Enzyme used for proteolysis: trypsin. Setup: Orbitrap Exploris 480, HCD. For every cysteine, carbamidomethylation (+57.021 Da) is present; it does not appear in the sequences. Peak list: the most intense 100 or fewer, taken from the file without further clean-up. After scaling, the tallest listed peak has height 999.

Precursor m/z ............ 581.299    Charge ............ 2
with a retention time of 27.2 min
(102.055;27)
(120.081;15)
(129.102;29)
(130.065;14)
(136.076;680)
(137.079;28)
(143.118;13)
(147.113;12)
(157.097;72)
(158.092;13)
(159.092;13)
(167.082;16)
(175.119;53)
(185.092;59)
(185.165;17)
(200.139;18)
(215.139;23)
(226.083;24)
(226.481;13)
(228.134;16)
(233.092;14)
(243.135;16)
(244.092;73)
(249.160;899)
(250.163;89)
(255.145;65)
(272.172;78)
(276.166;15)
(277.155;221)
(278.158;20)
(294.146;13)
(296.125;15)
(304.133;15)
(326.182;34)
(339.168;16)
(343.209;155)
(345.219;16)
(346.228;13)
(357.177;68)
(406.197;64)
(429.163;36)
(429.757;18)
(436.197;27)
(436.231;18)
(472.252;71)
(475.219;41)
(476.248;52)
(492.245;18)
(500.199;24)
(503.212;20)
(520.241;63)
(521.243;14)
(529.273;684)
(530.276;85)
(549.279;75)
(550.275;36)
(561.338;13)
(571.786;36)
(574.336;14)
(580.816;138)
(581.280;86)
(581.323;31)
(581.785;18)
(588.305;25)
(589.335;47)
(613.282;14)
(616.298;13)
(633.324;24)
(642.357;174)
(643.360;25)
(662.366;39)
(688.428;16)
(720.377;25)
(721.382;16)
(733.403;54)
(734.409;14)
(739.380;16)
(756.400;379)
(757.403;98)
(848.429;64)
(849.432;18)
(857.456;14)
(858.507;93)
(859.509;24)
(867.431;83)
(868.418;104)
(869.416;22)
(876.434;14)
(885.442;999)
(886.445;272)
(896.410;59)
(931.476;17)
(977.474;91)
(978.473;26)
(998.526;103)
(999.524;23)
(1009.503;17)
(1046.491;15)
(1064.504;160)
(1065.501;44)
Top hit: YIENIGEAPR
How sure: 99%
Formula: C51H80N14O17; Calculated mass: 1160.5826 Da; Precursor neutral mass: 1160.583 Da
Peak labels:
- imm. E, 102.055
- imm. Y, 136.076
- imm. Y isotope, 137.079
- y1-17, 158.092
- y1, 175.119
- int. NI-28, 200.139
- int. IE-28, 215.139
- int. EN-18, 226.083
- int. NI, 228.134
- int. IE, 243.135
- int. EN, 244.092
- a2, 249.160
- a2 isotope, 250.163
- y2-17, 255.145
- y2, 272.172
- b2, 277.155
- b2 isotope, 278.158
- y3-17, 326.182
- int. IEN-18, 339.168
- y3, 343.209
- int. IEN, 357.177
- b3, 406.197
- y4, 472.252
- a4, 492.245
- b4-17, 503.212
- b4, 520.241
- b4 isotope, 521.243
- y5, 529.273
- y5 isotope, 530.276
- b5-17, 616.298
- b5, 633.324
- y6, 642.357
- y6 isotope, 643.360
- y7-17, 739.380
- y7, 756.400
- y7 isotope, 757.403
- y8-18, 867.431
- y8-17, 868.418
- y8-17 isotope, 869.416
- y8, 885.442
- y8 isotope, 886.445
- y9, 998.526
- y9 isotope, 999.524